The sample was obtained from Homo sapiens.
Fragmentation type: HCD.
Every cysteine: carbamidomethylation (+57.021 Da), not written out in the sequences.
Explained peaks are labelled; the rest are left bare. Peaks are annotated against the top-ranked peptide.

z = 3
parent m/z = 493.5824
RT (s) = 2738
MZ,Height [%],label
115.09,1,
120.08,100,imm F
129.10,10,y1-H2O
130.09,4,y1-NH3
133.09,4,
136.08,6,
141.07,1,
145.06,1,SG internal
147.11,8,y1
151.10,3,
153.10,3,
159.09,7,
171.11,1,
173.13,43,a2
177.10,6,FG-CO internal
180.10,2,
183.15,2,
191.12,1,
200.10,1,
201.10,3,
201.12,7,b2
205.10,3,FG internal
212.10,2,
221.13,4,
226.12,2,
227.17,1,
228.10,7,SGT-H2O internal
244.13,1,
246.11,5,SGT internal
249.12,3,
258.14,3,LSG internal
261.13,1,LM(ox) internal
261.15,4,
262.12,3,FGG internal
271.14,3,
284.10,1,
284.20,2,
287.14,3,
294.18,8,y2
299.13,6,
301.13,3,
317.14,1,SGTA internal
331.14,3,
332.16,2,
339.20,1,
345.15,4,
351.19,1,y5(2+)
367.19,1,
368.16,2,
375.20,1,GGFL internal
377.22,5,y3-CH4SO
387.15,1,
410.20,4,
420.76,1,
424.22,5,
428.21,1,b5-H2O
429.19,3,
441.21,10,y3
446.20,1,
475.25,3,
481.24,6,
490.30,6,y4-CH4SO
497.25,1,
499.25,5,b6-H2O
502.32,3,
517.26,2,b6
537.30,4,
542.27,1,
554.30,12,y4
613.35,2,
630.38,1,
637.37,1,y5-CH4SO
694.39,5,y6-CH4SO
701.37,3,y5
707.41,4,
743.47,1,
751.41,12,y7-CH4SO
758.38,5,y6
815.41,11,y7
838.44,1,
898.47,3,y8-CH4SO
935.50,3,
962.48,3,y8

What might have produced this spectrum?
SLSGTAFGGFLM(ox)FK
Match probability: 0.99

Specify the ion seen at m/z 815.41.
m/z 815.41, ion y7, the last 7 residues (GGFLMFK), charge 1+.

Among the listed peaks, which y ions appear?
y1, y2, y3, y4, y5, y6, y7 and y8.

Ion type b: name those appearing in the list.
b2 and b6.

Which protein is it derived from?
Multimerin-2 (MMRN2, Q9H8L6), residues 935 to 948.